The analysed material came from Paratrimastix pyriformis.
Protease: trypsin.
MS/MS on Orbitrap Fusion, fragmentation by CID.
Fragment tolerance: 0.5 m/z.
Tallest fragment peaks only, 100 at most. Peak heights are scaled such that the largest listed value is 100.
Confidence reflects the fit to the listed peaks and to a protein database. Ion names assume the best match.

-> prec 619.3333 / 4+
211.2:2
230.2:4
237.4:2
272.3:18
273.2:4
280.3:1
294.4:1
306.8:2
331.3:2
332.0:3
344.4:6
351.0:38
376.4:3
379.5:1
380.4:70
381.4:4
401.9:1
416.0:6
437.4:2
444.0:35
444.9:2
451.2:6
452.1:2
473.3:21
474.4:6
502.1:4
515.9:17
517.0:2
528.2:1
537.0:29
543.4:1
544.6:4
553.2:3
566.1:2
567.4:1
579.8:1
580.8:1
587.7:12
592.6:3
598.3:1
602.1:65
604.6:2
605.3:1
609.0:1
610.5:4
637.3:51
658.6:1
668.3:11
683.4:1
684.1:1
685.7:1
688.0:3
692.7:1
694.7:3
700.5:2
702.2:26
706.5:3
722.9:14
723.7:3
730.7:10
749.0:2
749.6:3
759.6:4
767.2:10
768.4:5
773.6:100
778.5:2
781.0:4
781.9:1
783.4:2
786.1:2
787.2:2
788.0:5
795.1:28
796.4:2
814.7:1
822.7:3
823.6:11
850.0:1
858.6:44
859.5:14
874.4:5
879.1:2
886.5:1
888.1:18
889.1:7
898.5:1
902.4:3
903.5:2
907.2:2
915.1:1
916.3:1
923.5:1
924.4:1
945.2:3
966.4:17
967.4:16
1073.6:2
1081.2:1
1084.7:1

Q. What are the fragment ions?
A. 376.4 y1 +K(+229.16); 473.3 y2 +P; 700.5 y4 +AR; 351.0 y4(2+); 444.0 y6(2+) +GE; 537.0 y8(2+) +GE; 722.9 y12(2+); 858.6 y15(2+) +AAE; 759.6 b3 +(+229.16)-K(+229.16)GD; 380.4 b3(2+); 451.2 b5(2+) +AA; 515.9 b6(2+) +E; 702.2 b10(2+); 730.7 b11(2+) +G; 795.1 b12(2+) +E; 823.6 b13(2+) +G; 888.1 b14(2+) +E; 668.3 b16(3+) +AR; 637.3 b9(2+) or y10(2+); 474.4 y2 isotope

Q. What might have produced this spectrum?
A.
  (+229.16)-K(+229.16)GDAAEGDAEGEGEARPK(+229.16), 99%

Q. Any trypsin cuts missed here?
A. 1 altogether: after K1.

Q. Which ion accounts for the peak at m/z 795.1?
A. At m/z 795.1: b12(2+), corresponding to the first 12 residues (KGDAAEGDAEGE), charge 2+.